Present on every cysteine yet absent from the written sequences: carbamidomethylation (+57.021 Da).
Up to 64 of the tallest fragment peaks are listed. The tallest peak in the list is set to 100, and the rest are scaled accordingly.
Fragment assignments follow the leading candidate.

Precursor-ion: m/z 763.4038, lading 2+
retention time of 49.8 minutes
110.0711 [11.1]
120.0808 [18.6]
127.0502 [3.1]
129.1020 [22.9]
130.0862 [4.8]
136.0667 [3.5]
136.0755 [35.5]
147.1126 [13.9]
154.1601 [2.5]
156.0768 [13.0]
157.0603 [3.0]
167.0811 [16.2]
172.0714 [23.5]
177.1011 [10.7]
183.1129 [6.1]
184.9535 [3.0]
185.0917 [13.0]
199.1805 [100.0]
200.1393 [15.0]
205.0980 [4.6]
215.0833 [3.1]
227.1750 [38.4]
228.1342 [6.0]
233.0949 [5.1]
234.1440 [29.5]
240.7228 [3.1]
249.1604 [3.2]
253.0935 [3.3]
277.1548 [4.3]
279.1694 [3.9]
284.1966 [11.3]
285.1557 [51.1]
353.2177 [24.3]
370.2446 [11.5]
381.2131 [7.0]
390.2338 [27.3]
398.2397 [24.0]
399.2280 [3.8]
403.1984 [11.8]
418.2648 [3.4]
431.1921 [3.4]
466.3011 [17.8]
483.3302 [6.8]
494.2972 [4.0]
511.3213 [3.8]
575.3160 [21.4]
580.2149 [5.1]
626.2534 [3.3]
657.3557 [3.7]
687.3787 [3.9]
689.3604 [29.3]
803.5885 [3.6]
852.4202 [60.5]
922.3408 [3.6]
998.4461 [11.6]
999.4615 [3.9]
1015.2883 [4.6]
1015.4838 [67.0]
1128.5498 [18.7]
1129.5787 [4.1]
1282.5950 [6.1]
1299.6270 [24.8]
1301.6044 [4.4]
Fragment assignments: 147.1126: y1, 234.1440: y2, 390.2338: y4, 575.3160: y6, 689.3604: y7, 852.4202: y8, 1015.4838: y9, 1299.6270: y12, 227.1750: b2, 284.1966: b3, 398.2397: b4, 511.3213: b5, 129.1020: y1-H2O, 130.0862: y1-NH3, 1282.5950: y12-NH3, 381.2131: b4-NH3, 494.2972: b5-NH3, 657.3557: b6-NH3, 199.1805: a2, 370.2446: a4, 483.3302: a5, 172.0714: internal-GN, 200.1393: internal-NL-CO, 228.1342: internal-NL, 249.1604: internal-LY-CO, 277.1548: internal-LY, 285.1557: internal-LGN, 136.0755: imm Y
Peptide call: LLGNLYYNGQGVSK (prob. 99%)
PTMs: none
Calculated mass: 1524.7936 Da
Mass error: -0.4 ppm
Intensity explained: 72%
Bond coverage: 10 of 13
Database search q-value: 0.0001
From protein: Beta-lactamase HcpA (hcpA, O25001)
Location: 102-115
Precursor neutral mass: 1524.793 Da
Residues the ladder does not order: G9-Q10, G11-V12

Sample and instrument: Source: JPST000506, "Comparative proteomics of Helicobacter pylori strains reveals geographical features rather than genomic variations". Experimental condition: organism: Helicobacter pylori. Proteins were cut into peptides with trypsin.